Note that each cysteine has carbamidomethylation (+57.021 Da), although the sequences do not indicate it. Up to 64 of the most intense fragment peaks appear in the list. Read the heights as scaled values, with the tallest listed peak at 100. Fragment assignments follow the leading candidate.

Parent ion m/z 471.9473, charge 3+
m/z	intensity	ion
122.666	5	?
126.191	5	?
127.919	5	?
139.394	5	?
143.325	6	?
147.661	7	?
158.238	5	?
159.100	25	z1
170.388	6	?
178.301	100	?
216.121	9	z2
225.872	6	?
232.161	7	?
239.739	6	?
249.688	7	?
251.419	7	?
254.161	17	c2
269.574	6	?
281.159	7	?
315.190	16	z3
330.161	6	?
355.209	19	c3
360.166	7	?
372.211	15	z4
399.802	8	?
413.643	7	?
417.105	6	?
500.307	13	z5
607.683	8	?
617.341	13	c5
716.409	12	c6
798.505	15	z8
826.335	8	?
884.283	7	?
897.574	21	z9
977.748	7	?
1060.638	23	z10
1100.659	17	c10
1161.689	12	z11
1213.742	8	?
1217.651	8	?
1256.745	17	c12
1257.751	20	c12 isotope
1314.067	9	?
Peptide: HVTYVVAKKGVGR, 99%
Modified residues: none
Error: -3.6 ppm
Backbone bonds with an ion: 10 of 12
From protein: pre-rRNA 2'-O-ribose RNA methyltransferase FTSJ3 (FTSJ3, Q8IY81)
Location: 797-809
Organism: Homo sapiens

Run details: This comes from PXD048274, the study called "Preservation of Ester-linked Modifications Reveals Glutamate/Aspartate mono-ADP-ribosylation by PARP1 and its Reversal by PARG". The origin of the sample is Homo sapiens. The study develops sample preparation that preserves labile ester-linked modifications to detect aspartate/glutamate mono-ADP-ribosylation by PARP1 and its removal by PARG. These runs are mono-ADP-ribose peptide enrichments (AbD43647 antibody) from H2O2-treated HPF1 knockout U2OS cells, prepared as whole cell lysate or nuclear soluble fraction and acquired with HCD- or ETD-based methods. The sample: strain: U2OS; material: cells; genotype: HPF1 knockout; treatment: hydrogen peroxide; dose: 2 mM; time: 10 min; extract: nuclear soluble fraction, mono-ADP-ribose peptide enrichment. The sample was digested using trypsin. These are ETD spectra acquired on Orbitrap Fusion Lumos.